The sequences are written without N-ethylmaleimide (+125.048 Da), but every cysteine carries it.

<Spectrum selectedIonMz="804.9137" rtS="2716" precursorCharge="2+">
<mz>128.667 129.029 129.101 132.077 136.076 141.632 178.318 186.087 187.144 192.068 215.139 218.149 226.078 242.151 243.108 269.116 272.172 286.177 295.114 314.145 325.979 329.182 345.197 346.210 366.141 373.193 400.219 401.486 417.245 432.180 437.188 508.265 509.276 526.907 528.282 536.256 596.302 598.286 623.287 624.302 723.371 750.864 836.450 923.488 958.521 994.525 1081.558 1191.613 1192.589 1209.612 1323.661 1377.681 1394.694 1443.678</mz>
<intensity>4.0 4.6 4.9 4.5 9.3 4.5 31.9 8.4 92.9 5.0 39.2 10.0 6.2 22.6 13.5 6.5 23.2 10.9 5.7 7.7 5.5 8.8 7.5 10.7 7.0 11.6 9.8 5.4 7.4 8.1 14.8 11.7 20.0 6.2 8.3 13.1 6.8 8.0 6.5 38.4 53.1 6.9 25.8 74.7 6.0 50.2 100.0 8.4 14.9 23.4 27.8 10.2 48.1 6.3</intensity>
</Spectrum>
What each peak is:
- 218.149: y2 +AK
- 346.210: y3 +Q
- 509.276: y4 +Y
- 624.302: y5 +D
- 723.371: y6 +V
- 836.450: y7 +I
- 923.488: y8 +S
- 994.525: y9 +A
- 1081.558: y10 +S
- 1209.612: y11 +Q
- 1323.661: y12 +N
- 1394.694: y13 +A
- 215.139: b2 +TI
- 286.177: b3 +A
- 400.219: b4 +N
- 528.282: b5 +Q
- 129.101: y1-H2O
- 329.182: y3-NH3
- 1191.613: y11-H2O
- 1192.589: y11-NH3
- 596.302: y11-H2O++
- 1377.681: y13-NH3
- 598.286: b6-NH3
- 187.144: a2
- 186.087: int. AN
- 243.108: int. NQ
- 314.145: int. ANQ
- 136.076: Imm-Y
First choice: TIANQSASIVDYQAK (confidence 99%)
Modifications: none | Theoretical neutral mass: 1607.8155 Da | Precursor mass error: -1.6 ppm | Bonds covered: 12 of 14 | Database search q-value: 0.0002 | Protein's organism: Rhodotorula toruloides | Observed mass: 1607.813 Da | Order not shown by the fragments: T1-I2, A14-K15

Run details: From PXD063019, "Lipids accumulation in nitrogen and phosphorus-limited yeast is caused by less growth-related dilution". The study's record names Yarrowia lipolytica and Rhodotorula toruloides. Experimental condition: strain: IFO0880; material: cells; method: label-free data-dependent acquisition, Orbitrap Fusion Lumos. Protease: trypsin. Fragmentation type: HCD.